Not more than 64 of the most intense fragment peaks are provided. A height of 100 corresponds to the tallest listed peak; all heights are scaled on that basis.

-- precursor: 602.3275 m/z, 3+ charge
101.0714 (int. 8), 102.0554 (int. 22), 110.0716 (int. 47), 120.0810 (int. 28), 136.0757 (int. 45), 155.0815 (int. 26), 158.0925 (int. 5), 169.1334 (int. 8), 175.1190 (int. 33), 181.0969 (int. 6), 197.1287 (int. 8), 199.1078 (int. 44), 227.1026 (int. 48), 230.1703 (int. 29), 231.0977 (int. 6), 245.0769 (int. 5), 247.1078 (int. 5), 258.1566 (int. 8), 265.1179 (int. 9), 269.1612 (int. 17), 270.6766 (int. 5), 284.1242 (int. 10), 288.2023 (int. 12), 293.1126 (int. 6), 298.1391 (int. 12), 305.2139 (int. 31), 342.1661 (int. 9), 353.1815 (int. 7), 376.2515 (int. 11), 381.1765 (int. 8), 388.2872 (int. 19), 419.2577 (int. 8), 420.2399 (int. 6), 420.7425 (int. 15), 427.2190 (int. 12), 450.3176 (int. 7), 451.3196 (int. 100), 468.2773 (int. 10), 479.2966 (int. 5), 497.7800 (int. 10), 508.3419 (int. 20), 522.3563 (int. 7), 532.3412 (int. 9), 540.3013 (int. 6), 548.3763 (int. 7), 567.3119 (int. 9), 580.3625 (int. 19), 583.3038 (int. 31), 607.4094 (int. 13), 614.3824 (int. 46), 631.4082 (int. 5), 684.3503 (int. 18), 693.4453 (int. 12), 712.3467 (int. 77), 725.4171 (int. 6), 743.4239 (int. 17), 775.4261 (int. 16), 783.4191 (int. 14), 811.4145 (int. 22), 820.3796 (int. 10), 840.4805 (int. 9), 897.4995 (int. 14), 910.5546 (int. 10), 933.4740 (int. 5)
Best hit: [+304.2071]-YDEVPGPEYK[+304.2071] [0.99]
Mods: a TMTpro tag on the N-terminus and a TMTpro tag on K10
Chemical formula: C71[13C]14H127N13[15N]4O25
Explained intensity: 45%
Backbone bonds with an ion: 9 of 9
Observed mass: 1803.961 Da
Stretches of unproven order: none
Interpreted peaks: y1 (451.3196) | y2 (614.3824) | y3 (743.4239) | y4 (840.4805) | y4(2+) (420.7425) | y5 (897.4995) | y6(2+) (497.7800) | b1 (468.2773) | b2 (583.3038) | b3 (712.3467) | b4 (811.4145) | y3-18 (725.4171) | a3 (684.3503) | a4 (783.4191) | internal GPE (284.1242) | internal PGPE (381.1765) | imm E (102.0554) | imm Y (136.0757) | whole tag (305.2139)

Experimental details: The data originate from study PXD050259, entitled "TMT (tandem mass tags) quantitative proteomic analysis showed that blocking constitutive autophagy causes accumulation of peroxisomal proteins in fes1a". The specimen is from Arabidopsis thaliana. Experimental condition: material: seedlings; medium: MS solid medium. Proteolysis was carried out with trypsin. Instrument used: Q Exactive HF. Fragmentation used: HCD.